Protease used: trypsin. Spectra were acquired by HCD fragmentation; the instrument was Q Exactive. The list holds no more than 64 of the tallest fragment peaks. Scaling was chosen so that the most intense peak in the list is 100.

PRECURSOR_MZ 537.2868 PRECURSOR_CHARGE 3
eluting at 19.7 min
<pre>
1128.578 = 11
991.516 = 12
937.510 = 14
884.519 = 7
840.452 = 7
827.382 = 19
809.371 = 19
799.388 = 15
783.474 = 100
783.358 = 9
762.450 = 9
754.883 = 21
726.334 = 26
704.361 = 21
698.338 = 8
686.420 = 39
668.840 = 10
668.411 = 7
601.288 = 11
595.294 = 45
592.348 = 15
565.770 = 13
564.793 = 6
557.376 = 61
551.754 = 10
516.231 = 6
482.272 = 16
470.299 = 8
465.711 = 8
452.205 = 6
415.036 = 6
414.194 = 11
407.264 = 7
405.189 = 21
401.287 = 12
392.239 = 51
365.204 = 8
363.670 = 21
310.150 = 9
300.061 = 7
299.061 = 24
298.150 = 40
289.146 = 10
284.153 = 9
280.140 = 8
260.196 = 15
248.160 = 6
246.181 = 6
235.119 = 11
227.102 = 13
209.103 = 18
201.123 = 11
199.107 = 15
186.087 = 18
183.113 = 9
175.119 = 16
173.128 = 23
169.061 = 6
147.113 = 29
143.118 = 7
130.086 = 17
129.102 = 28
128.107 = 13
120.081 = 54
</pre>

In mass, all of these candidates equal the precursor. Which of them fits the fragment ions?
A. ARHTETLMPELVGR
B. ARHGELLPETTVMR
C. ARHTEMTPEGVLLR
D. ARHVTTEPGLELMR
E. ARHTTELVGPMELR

C, which is ARHTEMTPEGVLLR.

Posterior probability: 99%
Marked peaks: y1+ = 175.119, y3+ = 401.287, y5+ = 557.376, y6+ = 686.420, y7+ = 783.474, y7++ = 392.239, y8+ = 884.519, b3+ = 365.204, b5+ = 595.294, b5++ = 298.150, b6+ = 726.334, b6++ = 363.670, b7+ = 827.382, b7++ = 414.194, y6-H2O+ = 668.411, b5-H2O++ = 289.146, b7-H2O+ = 809.371, b7-H2O++ = 405.189, a6+ = 698.338, a7+ = 799.388, internal-TP = 199.107, internal-PE = 227.102